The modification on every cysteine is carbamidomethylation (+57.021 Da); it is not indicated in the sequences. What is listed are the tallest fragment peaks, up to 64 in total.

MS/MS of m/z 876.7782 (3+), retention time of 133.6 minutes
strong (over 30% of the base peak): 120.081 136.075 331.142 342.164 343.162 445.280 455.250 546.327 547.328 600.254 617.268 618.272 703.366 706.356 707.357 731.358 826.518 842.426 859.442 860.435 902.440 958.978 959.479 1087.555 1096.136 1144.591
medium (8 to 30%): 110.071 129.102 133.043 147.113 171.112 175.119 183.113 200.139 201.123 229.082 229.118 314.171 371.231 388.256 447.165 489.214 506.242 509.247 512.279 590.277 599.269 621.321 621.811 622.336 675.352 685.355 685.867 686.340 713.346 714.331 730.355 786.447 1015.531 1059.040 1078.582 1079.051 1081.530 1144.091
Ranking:
- [+42.0106]-ADLLGSILSSMEKPPSLGDQESRR: very strong, 99%
Modifications: acetylation on the N-terminus | Elemental formula: C110H186N32O40S | Mass error: -3.7 ppm | Matched intensity: 32% | Protein's organism: Mus musculus | Precursor neutral mass: 2627.313 Da | Order taken from the database: A1-D2, S9-E12, P15-D19, Q20-R23
Fragment annotation: y1 at 175.12, b2 at 229.08, a3 at 314.17, b3 at 342.16, int. LLGS at 371.23, b4 at 455.25, b5 at 512.28, y11++ at 621.32, y5 at 675.35, y12++ at 685.36, y16++ at 902.44, y17++ at 958.98, y17++ iso1 at 959.48, y18++ at 1015.53, y19++ at 1059.04, y20-NH3++ at 1079.05, y20++ at 1087.56, y21++ at 1144.09, y10 at 1144.59

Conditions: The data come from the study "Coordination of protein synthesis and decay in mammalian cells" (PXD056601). Sample from Mus musculus. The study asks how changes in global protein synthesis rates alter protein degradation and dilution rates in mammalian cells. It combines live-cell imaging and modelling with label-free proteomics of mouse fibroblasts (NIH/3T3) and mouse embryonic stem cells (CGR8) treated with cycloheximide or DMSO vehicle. Enzyme: trypsin. Data were collected with HCD fragmentation on Orbitrap Exploris 480.